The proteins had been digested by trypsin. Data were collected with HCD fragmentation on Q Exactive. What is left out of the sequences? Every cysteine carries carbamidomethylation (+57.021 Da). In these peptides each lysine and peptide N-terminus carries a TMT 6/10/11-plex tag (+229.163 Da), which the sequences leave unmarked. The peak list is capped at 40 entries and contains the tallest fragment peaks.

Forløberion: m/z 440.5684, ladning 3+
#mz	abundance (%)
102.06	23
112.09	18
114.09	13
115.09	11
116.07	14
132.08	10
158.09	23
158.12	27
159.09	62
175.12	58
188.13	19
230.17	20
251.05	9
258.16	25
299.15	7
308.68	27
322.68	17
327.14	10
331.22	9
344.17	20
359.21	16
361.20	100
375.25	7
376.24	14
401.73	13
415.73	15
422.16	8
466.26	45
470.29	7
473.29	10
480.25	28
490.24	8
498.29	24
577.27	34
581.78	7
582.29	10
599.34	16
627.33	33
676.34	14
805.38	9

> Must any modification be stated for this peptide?
Nope.

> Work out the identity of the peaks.
175.12: y1 +R; 361.20: y2 +W; 490.24: y3 +E; 577.27: y4 +S; 676.34: y5 +V; 805.38: y6 +E; 359.21: b1 +E; 258.16: b2(2+) +R; 322.68: b3(2+) +E; 415.73: b5(2+) +VS; 480.25: b6(2+) +E; 158.09: y1-NH3; 344.17: y2-NH3; 498.29: b2-NH3; 627.33: b3-NH3; 331.22: a1; 102.06: imm. E; 112.09: imm. R-NH3; 159.09: imm. W; 230.17: whole tag

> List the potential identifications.
EREVSEWR, near certain

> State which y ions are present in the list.
y1, y2, y3, y4, y5 and y6.

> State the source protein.
Transforming acidic coiled-coil-containing protein 2 (Tacc2, Q9JJG0), residues 964 to 971.

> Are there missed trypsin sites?
1, C-terminal to R2.

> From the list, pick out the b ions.
b1, b2, b3, b5 and b6.